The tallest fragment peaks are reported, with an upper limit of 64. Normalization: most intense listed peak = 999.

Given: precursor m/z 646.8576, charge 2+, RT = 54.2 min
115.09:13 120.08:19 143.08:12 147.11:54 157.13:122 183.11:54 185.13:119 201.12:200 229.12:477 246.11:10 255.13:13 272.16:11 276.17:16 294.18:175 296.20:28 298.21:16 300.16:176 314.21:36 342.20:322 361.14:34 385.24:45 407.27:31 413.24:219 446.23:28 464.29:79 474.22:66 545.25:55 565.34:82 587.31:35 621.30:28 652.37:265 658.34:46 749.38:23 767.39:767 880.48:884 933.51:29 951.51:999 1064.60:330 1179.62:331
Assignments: {"120.08": "imm(F)", "147.11": "y1", "157.13": "internal IA-CO", "185.13": "internal IA", "201.12": "a2", "229.12": "b2", "246.11": "internal STG", "272.16": "internal TGI", "276.17": "y2-H2O", "294.18": "y2", "298.21": "internal IAI", "300.16": "internal DIA", "314.21": "a3", "342.20": "b3", "361.14": "internal DSTG", "385.24": "a4", "407.27": "y3", "413.24": "b4", "464.29": "y4", "565.34": "y5", "652.37": "y6", "749.38": "y7-H2O", "767.39": "y7", "880.48": "y8", "933.51": "y9-H2O", "951.51": "y9", "1064.60": "y10", "1179.62": "y11"}
Candidates:
  IDIAIDSTGIFK - 99%
Formula: C59H97N13O19
Intensity explained: 94%
Cleavages seen: 11 of 11

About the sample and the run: For digestion, trypsin was used.